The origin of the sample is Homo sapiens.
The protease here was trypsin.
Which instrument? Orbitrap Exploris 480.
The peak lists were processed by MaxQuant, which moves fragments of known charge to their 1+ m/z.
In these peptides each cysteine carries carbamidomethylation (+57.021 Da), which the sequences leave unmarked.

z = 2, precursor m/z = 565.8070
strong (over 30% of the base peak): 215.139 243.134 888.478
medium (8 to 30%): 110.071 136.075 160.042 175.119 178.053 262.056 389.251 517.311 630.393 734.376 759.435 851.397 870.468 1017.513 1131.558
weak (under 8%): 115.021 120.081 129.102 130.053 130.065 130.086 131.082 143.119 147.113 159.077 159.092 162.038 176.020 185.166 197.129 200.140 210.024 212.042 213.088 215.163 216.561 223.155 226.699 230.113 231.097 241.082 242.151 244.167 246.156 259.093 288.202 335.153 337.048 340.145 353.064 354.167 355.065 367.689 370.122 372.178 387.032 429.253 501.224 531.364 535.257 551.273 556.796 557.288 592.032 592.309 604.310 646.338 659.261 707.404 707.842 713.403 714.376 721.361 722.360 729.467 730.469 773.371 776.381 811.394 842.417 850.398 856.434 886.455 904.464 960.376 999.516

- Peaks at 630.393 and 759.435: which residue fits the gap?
  Between the peaks lies a gap of 129.042, matching glutamate (E), for which the residue mass is 129.043.

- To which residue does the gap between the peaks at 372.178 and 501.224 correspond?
  It works out to 129.046, which fits glutamate (E) (residue mass 129.043).

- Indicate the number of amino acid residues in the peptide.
  9 amino acid residues.

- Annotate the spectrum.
  * 175.119 = y1 +R
* 288.202 = y2 +L
* 389.251 = y3 +T
* 517.311 = y4 +Q
* 630.393 = y5 +I
* 759.435 = y6 +E
* 888.478 = y7 +E
* 1017.513 = y8 +E
* 243.134 = b2 +LE
* 372.178 = b3 +E
* 501.224 = b4 +E
* 870.468 = y7-18
* 999.516 = y8-18
* 354.167 = b3-18
* 215.139 = a2
* 556.796 = precursor-18(2+)
* 557.288 = precursor-17(2+)
* 230.113 = int QT
* 231.097 = int EE-28
* 241.082 = int EE-18
* 242.151 = int IQ
* 259.093 = int EE

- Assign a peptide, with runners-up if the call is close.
  1. LEEEIQTLR (near certain, 99%)